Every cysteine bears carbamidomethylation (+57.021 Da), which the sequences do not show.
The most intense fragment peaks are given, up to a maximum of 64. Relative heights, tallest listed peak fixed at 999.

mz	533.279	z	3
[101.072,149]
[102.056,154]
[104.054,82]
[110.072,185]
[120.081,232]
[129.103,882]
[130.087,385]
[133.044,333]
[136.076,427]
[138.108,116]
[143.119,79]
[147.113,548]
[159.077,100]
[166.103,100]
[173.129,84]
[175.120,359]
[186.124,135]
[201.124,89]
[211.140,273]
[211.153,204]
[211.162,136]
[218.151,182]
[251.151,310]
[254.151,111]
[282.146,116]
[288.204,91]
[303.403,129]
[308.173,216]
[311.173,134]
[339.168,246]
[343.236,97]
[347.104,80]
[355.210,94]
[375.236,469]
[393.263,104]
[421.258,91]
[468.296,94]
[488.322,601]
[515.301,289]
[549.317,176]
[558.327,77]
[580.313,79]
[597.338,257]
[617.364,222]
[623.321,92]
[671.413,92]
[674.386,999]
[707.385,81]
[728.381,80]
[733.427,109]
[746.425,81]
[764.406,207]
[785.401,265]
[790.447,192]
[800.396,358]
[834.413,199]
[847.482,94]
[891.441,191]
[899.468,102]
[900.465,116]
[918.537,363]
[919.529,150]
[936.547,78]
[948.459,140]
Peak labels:
  101.072 imm(Q)
  102.056 imm(E)
  110.072 imm(H)
  133.044 imm(C(cam))
  175.120 y1
  251.151 b2
  288.204 y2
  308.173 b3
  347.104 int CGE
  375.236 y3
  393.263 a4
  421.258 b4
  488.322 y4
  549.317 b5
  617.364 y5
  674.386 y6
  707.385 b7
  764.406 b8
  834.413 y7
  891.441 y8
  948.459 y9
Proposed peptide: LHGIQTGGCGEISIR
How sure: near certain
PTMs: only the fixed ones
Chemical formula: C66H112N22O22S
Calculated mass: 1596.8042 Da
Bond coverage: 13 of 14
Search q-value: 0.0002
Protein: (S)-3-amino-2-methylpropionate transaminase (Gabat, Q8MYV0)
Position in protein: 446-460
Organism: Drosophila melanogaster
Precursor neutral mass: 1596.815 Da

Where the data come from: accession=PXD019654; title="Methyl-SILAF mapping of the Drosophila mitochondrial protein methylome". Sample organism: Drosophila melanogaster. The peptides come from proteins digested with trypsin. Method used for fragmentation: HCD.